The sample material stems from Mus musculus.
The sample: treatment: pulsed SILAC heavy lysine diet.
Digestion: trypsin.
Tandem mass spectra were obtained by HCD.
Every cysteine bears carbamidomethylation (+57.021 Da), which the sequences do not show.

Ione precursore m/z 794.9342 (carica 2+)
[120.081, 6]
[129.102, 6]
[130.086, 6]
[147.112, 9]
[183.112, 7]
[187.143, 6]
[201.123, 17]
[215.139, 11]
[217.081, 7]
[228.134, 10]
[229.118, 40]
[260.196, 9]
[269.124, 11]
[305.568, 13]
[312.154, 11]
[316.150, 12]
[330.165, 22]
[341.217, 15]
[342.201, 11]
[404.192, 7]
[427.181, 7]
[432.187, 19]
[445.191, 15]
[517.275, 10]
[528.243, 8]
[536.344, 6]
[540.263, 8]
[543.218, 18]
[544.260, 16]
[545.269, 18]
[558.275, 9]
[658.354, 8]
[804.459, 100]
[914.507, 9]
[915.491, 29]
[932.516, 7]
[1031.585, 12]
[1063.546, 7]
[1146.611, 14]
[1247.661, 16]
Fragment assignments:
mz,ion
147.112,y1
260.196,y2
536.344,y4
804.459,y7
932.516,y8
1031.585,y9
1146.611,y10
1247.661,y11
229.118,b2
342.201,b3
558.275,b5
129.102,y1-H2O
130.086,y1-NH3
915.491,y8-NH3
540.263,b5-H2O
201.123,a2
187.143,int. IT-CO
215.139,int. IT
217.081,int. TD
228.134,int. VQ
269.124,int. PGN
312.154,int. DIT-H2O
316.150,int. TDV
330.165,int. DIT
432.187,int. PGNY
445.191,int. DITD
545.269,int. PGNYI
658.354,int. PGNYIL
Candidate peptides:
- IDITDVQPGNYILK: confident
Modified residues: none
Formula: C72H117N17O23
Theoretical neutral mass: 1587.8508 Da
Precursor error: +1.9 ppm
Share of listed intensity explained: 78%
Cleavages seen: 9 of 13
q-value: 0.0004
Measured neutral mass: 1587.854 Da
Order not fixed by the main ion series: I1-D2, P8-N10, Y11-I12